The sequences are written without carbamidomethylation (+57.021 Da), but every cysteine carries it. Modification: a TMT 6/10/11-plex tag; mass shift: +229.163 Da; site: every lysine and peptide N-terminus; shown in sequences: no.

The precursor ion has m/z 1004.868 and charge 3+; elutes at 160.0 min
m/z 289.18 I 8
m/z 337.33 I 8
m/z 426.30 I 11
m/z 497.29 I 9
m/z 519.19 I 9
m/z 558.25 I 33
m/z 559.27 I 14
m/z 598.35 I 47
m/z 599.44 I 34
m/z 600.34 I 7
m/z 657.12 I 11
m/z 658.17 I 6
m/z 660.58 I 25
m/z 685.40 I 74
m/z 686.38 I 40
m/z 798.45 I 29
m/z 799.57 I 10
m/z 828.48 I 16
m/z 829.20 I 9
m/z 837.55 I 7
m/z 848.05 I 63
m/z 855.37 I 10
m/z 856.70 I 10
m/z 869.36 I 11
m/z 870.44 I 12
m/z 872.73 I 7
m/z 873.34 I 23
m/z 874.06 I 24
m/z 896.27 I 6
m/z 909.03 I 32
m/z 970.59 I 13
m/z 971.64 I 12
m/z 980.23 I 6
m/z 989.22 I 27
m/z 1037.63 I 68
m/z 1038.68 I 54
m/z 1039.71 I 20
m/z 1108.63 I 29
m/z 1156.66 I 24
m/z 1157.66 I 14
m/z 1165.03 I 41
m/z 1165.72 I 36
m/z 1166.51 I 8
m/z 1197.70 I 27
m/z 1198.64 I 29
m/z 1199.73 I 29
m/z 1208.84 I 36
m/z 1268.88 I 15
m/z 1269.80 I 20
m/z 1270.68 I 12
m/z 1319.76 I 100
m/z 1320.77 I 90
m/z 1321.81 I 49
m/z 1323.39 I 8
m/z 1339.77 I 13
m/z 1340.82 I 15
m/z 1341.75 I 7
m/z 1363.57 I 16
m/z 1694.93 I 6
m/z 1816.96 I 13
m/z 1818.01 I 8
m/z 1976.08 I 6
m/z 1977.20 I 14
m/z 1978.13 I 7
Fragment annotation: y2 289.18, y5 598.35, y6 685.40, y7 798.45, y10 1037.63, y11 1197.70, y12 1268.88, y13 1339.77, b3 558.25, b7 970.59, b8 1156.66, b9 1319.76, b9^2+ 660.58, b14^2+ 873.34, b16 1976.08, b20^2+ 1165.03, b13-H2O^2+ 828.48, b3 M+1 559.27, y6 M+1 686.38, y7 M+1 799.57, y10 M+1 1038.68, b8 M+1 1157.66, b9 M+1 1320.77
Hits:
#1 SQIPSLDWYPGSLAACPAALSPLVNR: 0.99
Molecular formula: C133[13C]4H215N34[15N]O39S
Intensity explained: 53%
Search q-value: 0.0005
Source protein: Narbonolide/10-deoxymethynolide synthase PikA1 (PAPYR_8948, A0ABQ8U9J5)
Termini: one end was not made by the enzyme
Order not fixed by the main ion series: S1-I3, P4-D7, P10-L13, P17-A19, P22-V24, N25-R26

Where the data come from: The sample derives from Paratrimastix pyriformis. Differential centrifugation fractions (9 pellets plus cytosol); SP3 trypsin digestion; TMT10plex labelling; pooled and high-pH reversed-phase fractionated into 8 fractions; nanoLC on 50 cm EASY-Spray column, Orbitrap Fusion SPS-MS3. Conditions of this sample: material: cells; tmt channels: differential centrifugation subcellular fractions (LOPIT). The peptides result from digestion with trypsin. Spectra were acquired by CID fragmentation; the instrument was Orbitrap Fusion. Fragment masses are of low resolution, good to about 0.5 m/z.